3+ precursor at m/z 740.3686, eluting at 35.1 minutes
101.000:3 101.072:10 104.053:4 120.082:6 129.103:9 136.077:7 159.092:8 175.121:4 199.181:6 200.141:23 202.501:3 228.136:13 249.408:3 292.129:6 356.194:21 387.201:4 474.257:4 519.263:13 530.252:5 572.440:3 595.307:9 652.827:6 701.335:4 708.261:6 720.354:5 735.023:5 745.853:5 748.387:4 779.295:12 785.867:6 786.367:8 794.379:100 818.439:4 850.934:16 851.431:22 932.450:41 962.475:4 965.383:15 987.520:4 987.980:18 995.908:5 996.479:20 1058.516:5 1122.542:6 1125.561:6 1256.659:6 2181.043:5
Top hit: NLQYIPGEDELEAVREMGR - 99%
Modified residues: none
Calculated monoisotopic mass: 2218.0688 Da
Precursor mass error: +6.8 ppm
Bond coverage: 9 of 18
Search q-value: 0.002
Precursor neutral mass: 2218.084 Da
Peptide ends: one end was not made by the enzyme
Labelled peaks:
- 794.38: y14(2+)
- 932.45: y16(2+)
- 200.14: a2
- 851.43: y15(2+)+i
- 356.19: b3
- 996.48: y17(2+)
- 987.98: y17-17(2+)
- 850.93: y15(2+)
- 228.14: b2
- 519.26: b4
- 101.07: Imm-Q
- 595.31: y10(2+)
- 786.37: y14-17(2+)+i
- 136.08: Imm-Y
- 785.87: y14-17(2+)
- 652.83: y11(2+)
- 292.13: int. QY
- 745.85: y13(2+)
- 818.44: y7
- 104.05: Imm-M
- 175.12: y1

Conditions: Source species: Desulfofundulus sp. TPOSR. The sample: strain: TPOSR (DSM 110707); genome: GCF_011393055.1; material: cells; treatment: methanol (20 mM) as electron donor; time: mid-exponential phase. Protease: trypsin. Spectra from Orbitrap Exploris 480, fragmentation method HCD.